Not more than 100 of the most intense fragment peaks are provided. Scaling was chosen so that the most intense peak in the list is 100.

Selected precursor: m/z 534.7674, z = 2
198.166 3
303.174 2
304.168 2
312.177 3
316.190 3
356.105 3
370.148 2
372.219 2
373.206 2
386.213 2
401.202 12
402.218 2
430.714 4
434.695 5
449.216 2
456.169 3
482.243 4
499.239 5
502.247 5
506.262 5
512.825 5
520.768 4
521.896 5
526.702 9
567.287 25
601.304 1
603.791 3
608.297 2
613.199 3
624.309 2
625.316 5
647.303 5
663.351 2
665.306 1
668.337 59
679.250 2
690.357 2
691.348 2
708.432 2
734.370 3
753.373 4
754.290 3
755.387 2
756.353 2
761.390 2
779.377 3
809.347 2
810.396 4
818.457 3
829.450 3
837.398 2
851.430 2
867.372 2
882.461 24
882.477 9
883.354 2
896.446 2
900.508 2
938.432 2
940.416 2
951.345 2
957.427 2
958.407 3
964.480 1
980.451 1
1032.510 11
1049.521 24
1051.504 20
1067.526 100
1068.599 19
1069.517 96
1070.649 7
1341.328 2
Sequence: GEK(hib)TYTQR (0.90)
PTMs: hydroxyisobutyrylation on K3
Calculated mass: 1067.5247 Da
Explained intensity: 25%
Cleavages seen: 6 of 7
Measured neutral mass: 1067.520 Da
Stretches of unproven order: Q7-R8
Annotated peaks:
668.337	y(5)
567.287	y(4)
882.461	y(6)
401.202	b(3)
506.262	y(7)++
647.303	b(5)-H2O
502.247	b(4)
386.213	y(3)-H2O
373.206	a(3)
303.174	y(2)
665.306	b(5)

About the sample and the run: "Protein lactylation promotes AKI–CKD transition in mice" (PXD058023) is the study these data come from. In terms of species, the sample is from Mus musculus. Recorded for this sample: material: kidney. Enzyme used for proteolysis: trypsin. Instrument used: timsTOF Pro. Charge deconvolution was applied to those fragments whose charge was readable.